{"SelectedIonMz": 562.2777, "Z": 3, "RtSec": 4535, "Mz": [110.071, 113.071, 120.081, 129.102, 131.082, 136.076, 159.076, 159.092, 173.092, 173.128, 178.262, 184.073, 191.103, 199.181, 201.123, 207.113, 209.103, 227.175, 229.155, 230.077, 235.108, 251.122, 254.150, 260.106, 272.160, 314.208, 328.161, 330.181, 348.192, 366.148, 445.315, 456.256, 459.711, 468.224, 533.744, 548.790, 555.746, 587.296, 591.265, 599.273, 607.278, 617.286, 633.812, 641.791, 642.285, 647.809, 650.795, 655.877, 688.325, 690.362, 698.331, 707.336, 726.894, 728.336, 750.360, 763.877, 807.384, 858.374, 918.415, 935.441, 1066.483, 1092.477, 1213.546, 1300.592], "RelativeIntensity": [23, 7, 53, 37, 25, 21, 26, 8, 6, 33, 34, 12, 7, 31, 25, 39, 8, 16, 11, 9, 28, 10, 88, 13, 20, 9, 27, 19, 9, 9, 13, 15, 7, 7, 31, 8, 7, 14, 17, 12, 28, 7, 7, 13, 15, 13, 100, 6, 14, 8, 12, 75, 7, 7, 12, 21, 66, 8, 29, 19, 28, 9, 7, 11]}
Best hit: ASLLSFMQGYMKHAT [very high]
Modified residues: none | Elemental formula: C75H117N19O21S2 | Backbone bonds with an ion: 12 of 14 | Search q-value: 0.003 | Protein: Apolipoprotein C-III (APOC3, P02656) | Residues: 26-40 | Protein's organism: Homo sapiens | Measured neutral mass: 1683.811 Da | Stretches of unproven order: A1-S2, A14-T15
Fragment annotation: 110.071 is H immonium, 120.081 is F immonium, 131.082 is a2, 136.076 is Y immonium, 159.076 is b2, 173.092 is y2-H2O, 173.128 is internal-SL-CO, 191.103 is y2, 199.181 is internal-LL-CO, 201.123 is internal-SL, 207.113 is internal-SF-CO, 209.103 is internal-HA, 227.175 is internal-LL, 235.108 is internal-SF, 254.150 is b3-H2O, 260.106 is internal-MQ, 272.160 is b3, 314.208 is internal-SLL, 328.161 is y3, 330.181 is internal-LSF-H2O, 348.192 is internal-LSF, 366.148 is internal-SFM, 456.256 is y4, 459.711 is y8-NH3++, 468.224 is y8++, 533.744 is y9++, 587.296 is y5, 607.278 is y10++, 641.791 is y11-H2O++, 642.285 is y11-NH3++, 650.795 is y11++, 698.331 is y12-H2O++, 707.336 is y12++, 750.360 is y6, 763.877 is y13++, 807.384 is y7, 918.415 is y8-NH3, 935.441 is y8, 1066.483 is y9, 1213.546 is y10, 1300.592 is y11

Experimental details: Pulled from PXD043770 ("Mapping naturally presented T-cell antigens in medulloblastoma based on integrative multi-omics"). Derived from Homo sapiens. Sample conditions: material: brain tumor tissue; clinical group: medulloblastoma; extract: HLA class II immunoprecipitation (Tü39 and L243). Protease: none. Measured on Orbitrap Fusion Lumos (HCD).